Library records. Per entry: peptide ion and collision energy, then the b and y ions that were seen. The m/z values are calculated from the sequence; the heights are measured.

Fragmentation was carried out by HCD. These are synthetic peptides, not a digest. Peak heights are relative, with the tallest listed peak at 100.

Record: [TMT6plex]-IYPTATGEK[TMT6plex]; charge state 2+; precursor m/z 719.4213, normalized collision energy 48
332.197 2 <y4^2+>
343.254 100 <b1>
376.276 38 <y1>
505.318 8 <y2>
506.318 28 <b2>
562.340 18 <y3>
603.370 1 <b3>
663.387 13 <y4>
704.418 4 <b4>
734.425 9 <y5>
835.472 4 <y6>
932.525 7 <y7>
933.524 3 <b7>
1095.588 1 <y8>

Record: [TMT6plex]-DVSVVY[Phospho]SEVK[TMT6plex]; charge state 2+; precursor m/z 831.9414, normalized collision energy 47
345.197 100 <b1>
376.276 32 <y1>
444.266 29 <b2>
475.344 12 <y2>
531.298 51 <b3>
604.387 3 <y3>
630.366 22 <b4>
691.419 5 <y4>
729.434 10 <b5>
934.448 1 <y5>
972.464 2 <b6>

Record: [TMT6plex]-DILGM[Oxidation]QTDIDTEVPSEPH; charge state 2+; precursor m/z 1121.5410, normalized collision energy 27
156.077 9 <y1>
253.130 90 <y2>
345.197 7 <b1>
382.172 4 <y3>
458.281 7 <b2>
469.204 3 <y4>
566.257 100 <y5>
571.365 12 <b3>
628.387 4 <b4>
665.325 16 <y6>
775.422 5 <b5>
794.368 2 <y7>
895.416 10 <y8>
903.481 4 <b6>
1004.528 4 <b7>
1010.443 3 <y9>
1119.555 11 <b8>
1123.527 4 <y10>
1232.639 7 <b9>
1347.666 11 <b10>
1448.714 2 <b11>
1577.757 10 <b12>
1671.717 1 <y15>
1676.825 22 <b13>
1989.952 4 <b16>

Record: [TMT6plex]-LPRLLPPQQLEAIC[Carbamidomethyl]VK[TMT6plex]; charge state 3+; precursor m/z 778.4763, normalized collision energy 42
298.708 51 <b3^2+>
343.254 73 <b1>
355.250 9 <b4^2+>
376.276 100 <y1>
411.792 13 <b5^2+>
460.318 32 <b6^2+>
475.344 37 <y2>
508.845 21 <b7^2+>
572.874 32 <b8^2+>
596.408 19 <b3>
635.375 67 <y3>
636.903 49 <b9^2+>
709.492 13 <b4>
748.459 20 <y4>
757.966 17 <b11^2+>
819.496 19 <y5>
822.576 25 <b5>
948.539 12 <y6>
1144.740 25 <b8>
1272.799 7 <b9>
1514.926 6 <b11>

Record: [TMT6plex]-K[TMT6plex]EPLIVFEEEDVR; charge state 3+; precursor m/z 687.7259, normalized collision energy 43
175.119 28 <y1>
274.187 100 <y2>
294.218 7 <b1^2+>
358.739 26 <b2^2+>
389.214 4 <y3>
407.265 27 <b3^2+>
463.807 58 <b4^2+>
518.257 4 <y4>
520.349 36 <b5^2+>
569.884 19 <b6^2+>
587.428 6 <b1>
643.418 4 <b7^2+>
647.299 5 <y5>
707.939 3 <b8^2+>
716.471 5 <b2>
776.342 3 <y6>
813.523 1 <b3>
923.411 7 <y7>
926.608 5 <b4>
1022.479 5 <y8>
1039.692 2 <b5>
1135.563 3 <y9>
1138.760 1 <b6>
1345.700 3 <y11>

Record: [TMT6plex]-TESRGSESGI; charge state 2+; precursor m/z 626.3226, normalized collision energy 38
132.102 26 <y1>
189.123 33 <y2>
276.155 26 <y3>
331.218 21 <b1>
424.227 13 <b6^2+>
460.260 53 <b2>
488.749 100 <b7^2+>
532.265 13 <b8^2+>
547.292 17 <b3>
560.775 59 <b9^2+>
792.385 59 <y8>
921.427 27 <y9>

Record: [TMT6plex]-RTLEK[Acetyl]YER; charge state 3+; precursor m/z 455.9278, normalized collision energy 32
175.119 100 <y1>
193.639 10 <b1^2+>
244.163 15 <b2^2+>
304.162 23 <y2>
319.169 19 <y4^2+>
365.226 33 <b4^2+>
450.279 80 <b5^2+>
467.225 77 <y3>
531.811 50 <b6^2+>
596.332 92 <b7^2+>
637.330 66 <y4>
729.446 30 <b4>
766.373 36 <y5>
879.457 15 <y6>

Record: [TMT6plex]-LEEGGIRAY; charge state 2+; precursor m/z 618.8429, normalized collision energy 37
182.081 18 <y1>
253.118 12 <y2>
343.254 25 <b1>
409.219 6 <y3>
472.297 31 <b2>
492.787 59 <b7^2+>
522.303 3 <y4>
528.306 9 <b8^2+>
579.325 4 <y5>
601.339 34 <b3>
636.346 53 <y6>
658.361 19 <b4>
715.382 100 <b5>
765.389 35 <y7>
828.466 34 <b6>
894.432 40 <y8>

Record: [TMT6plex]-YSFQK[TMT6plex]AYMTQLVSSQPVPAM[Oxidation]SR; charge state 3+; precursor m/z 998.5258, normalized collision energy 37
175.119 22 <y1>
262.151 13 <y2>
289.142 2 <y5^2+>
393.234 24 <b1>
480.266 14 <b2>
556.829 28 <b5^2+>
577.276 23 <y5>
592.347 41 <b6^2+>
627.334 9 <b3>
673.879 71 <b7^2+>
739.399 55 <b8^2+>
755.393 11 <b4>
773.397 26 <y7>
789.923 45 <b9^2+>
853.952 100 <b10^2+>
901.456 5 <y8>
910.495 61 <b11^2+>
960.029 34 <b12^2+>
988.488 6 <y9>
1003.545 14 <b13^2+>
1047.061 4 <b14^2+>
1075.520 9 <y10>
1111.090 7 <b15^2+>
1112.651 11 <b5>
1174.589 5 <y11>
1183.688 4 <b6>
1287.673 3 <y12>
1346.751 6 <b7>

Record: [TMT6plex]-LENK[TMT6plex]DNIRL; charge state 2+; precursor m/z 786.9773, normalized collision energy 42
288.203 24 <y2>
343.254 29 <b1>
401.287 15 <y3>
472.297 36 <b2>
515.330 100 <y4>
529.816 34 <b5^2+>
551.333 9 <y7^2+>
586.340 18 <b3>
586.837 31 <b6^2+>
630.357 8 <y5>
643.379 9 <b7^2+>
721.430 15 <b8^2+>
987.615 5 <y6>
1058.625 21 <b5>
1101.658 13 <y7>
1172.668 5 <b6>
1230.700 18 <y8>

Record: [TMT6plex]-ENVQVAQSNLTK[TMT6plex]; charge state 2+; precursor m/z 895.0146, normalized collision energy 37
359.213 41 <b1>
376.276 48 <y1>
473.256 63 <b2>
477.323 41 <y2>
545.327 11 <y8^2+>
572.324 47 <b3>
590.407 17 <y3>
700.383 100 <b4>
704.450 16 <y4>
791.482 31 <y5>
799.451 48 <b5>
870.488 29 <b6>
919.541 18 <y6>
990.578 39 <y7>
998.547 15 <b7>
1085.579 6 <b8>
1089.646 17 <y8>
1199.622 10 <b9>
1217.705 12 <y9>
1312.706 5 <b10>
1316.774 4 <y10>
1413.754 4 <b11>
1430.816 4 <y11>

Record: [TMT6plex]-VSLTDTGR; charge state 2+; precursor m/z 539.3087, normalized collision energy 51
175.119 83 <y1>
232.140 15 <y2>
329.239 36 <b1>
333.188 100 <y3>
416.271 62 <b2>
448.215 5 <y4>
529.355 19 <b3>
549.263 3 <y5>
630.402 7 <b4>
662.347 2 <y6>
745.429 15 <b5>
749.379 5 <y7>

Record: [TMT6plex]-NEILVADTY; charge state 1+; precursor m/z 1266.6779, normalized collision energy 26
344.213 4 <b1>
473.256 18 <b2>
586.340 40 <b3>
699.424 69 <b4>
798.492 100 <b5>
869.529 49 <b6>
984.556 85 <b7>
1085.604 30 <b8>

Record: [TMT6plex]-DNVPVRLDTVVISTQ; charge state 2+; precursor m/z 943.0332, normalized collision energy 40
147.076 29 <y1>
248.124 9 <y2>
345.197 54 <b1>
459.240 36 <b2>
512.311 5 <b7^2+>
558.308 63 <b3>
569.825 100 <b8^2+>
620.348 43 <b9^2+>
655.361 8 <b4>
664.383 4 <y12^2+>
669.883 55 <b10^2+>
719.417 58 <b11^2+>
754.430 15 <b5>
775.959 16 <b12^2+>
819.475 8 <b13^2+>
1138.642 15 <b8>
1239.689 10 <b9>
1327.758 8 <y12>
1338.758 8 <b10>
1426.826 5 <y13>
1437.826 9 <b11>
1540.869 5 <y14>